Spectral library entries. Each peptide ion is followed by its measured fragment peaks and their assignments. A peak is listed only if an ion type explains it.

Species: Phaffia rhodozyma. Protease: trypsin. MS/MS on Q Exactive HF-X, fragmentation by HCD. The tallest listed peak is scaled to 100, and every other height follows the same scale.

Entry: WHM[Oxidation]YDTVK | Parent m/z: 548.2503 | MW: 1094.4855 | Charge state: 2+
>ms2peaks
772.354, 42 [y6]
708.357, 64 [y6-CH4SO]
539.735, 38 [prec-NH3^2]
455.210, 76 [y7^2]
423.211, 53 [y7-CH4SO^2]
347.228, 31 [y3]
324.145, 84 [b2]
159.092, 55 [imm W]
147.113, 100 [y1]
136.076, 50 [imm Y]
130.086, 59 [y1-NH3]
129.102, 92 [y1-H2O]
110.072, 37 [imm H]
Assignment confidence: confident

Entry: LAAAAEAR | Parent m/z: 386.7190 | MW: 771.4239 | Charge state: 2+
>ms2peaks
659.347, 47 [y7]
588.309, 100 [y6]
517.273, 35 [y5]
500.247, 7 [y5-NH3]
446.236, 26 [y4]
375.199, 7 [y3]
256.166, 11 [b3]
246.156, 29 [y2]
185.128, 52 [b2]
175.119, 33 [y1]
157.134, 51 [a2]
143.082, 10 [AA internal]
115.087, 14 [AA-CO internal]
Assignment confidence: confident

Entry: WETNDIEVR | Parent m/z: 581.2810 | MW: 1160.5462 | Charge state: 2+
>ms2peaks
975.474, 41 [y8]
957.464, 19 [y8-H2O]
846.431, 100 [y7]
745.384, 25 [y6]
631.340, 16 [y5]
516.314, 32 [y4]
403.229, 21 [y3]
316.129, 21 [b2]
288.134, 21 [a2]
274.187, 33 [y2]
175.119, 22 [y1]
159.092, 67 [imm W]
Assignment confidence: confident